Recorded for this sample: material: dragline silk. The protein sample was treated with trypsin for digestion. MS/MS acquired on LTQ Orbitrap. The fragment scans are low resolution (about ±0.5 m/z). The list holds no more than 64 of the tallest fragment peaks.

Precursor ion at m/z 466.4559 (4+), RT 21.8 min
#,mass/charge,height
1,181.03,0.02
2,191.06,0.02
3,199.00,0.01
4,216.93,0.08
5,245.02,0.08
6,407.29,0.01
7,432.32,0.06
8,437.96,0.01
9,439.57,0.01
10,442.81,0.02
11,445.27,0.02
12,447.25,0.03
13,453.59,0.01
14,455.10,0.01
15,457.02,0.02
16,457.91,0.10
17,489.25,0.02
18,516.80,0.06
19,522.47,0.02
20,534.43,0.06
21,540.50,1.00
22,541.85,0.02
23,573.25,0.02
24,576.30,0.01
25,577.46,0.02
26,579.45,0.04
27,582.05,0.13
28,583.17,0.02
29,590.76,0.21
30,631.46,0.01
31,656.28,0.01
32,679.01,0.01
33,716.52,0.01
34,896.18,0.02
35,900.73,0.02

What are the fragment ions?
y3 +PC(+57.02)R 432.32, y8(2+) 457.91, y13(3+) 516.80, y14(3+) +A 540.50, b2 +DE 245.02

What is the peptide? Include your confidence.
* DEAKTC(+57.02)DEKPEAGPC(+57.02)R, near certain

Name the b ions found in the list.
b2.

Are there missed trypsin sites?
1, namely after K4.

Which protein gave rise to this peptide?
Kunitz-type serine protease inhibitor A (NCL1_58485, A0A8X6TP97), residues 21 to 36.

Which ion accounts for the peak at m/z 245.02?
m/z 245.02 corresponds to b2, i.e. the first 2 residues (DE), charge 1+.